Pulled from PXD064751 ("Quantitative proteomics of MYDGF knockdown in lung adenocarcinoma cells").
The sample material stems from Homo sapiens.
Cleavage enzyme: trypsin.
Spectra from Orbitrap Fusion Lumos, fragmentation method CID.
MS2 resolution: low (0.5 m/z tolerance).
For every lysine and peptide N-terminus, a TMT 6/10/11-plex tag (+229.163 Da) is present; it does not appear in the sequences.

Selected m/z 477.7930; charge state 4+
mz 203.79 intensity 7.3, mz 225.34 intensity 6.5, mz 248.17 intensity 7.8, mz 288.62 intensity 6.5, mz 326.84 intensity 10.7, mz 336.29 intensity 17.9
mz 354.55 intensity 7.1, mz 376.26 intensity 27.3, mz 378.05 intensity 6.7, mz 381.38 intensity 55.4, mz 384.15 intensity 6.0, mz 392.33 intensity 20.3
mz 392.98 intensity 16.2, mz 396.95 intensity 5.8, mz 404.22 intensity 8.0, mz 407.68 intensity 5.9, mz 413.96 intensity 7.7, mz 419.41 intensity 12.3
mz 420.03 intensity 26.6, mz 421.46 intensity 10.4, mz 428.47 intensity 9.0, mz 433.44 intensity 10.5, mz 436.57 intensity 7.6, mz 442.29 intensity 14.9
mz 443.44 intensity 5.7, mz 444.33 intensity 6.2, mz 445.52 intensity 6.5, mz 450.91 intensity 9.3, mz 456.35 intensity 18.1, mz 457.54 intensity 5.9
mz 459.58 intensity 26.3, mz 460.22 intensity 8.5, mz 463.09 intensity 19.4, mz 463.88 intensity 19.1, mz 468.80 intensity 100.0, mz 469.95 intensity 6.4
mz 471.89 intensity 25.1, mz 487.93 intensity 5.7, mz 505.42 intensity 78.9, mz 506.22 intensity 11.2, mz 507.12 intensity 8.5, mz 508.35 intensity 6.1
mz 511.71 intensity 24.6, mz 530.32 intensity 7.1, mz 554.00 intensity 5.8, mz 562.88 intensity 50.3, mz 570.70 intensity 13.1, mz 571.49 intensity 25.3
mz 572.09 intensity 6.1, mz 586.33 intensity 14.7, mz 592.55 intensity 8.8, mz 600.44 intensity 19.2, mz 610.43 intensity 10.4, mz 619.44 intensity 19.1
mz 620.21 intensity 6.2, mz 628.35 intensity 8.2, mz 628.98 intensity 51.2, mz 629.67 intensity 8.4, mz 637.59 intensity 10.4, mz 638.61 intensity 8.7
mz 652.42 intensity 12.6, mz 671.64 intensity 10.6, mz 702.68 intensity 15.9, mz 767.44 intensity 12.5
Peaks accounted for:
376.26  y1 +K
505.42  y2 +E
652.42  y3 +F
326.84  y3++
767.44  y4 +D
562.88  y5++ +K
619.44  y6++ +L
600.44  b3 +LQE
392.98  b5++ +AL
571.49  b6++ +K
628.98  b7++ +D
702.68  b8++ +F
506.22  y2 M+1
Interpretation: LQEALKDFEK [99%]
PTMs: only the fixed ones; Chemical formula: C79[13C]12H149N16[15N]3O24; Calculated mass: 1907.1336 Da; Mass error: +4.8 ppm; Share of listed intensity explained: 34%; From protein: Serine/threonine-protein phosphatase 4 regulatory subunit 2 (PPP4R2, Q9NY27); Residues: 6-15; Taxon: Homo sapiens; Order not fixed by the main ion series: L1-E3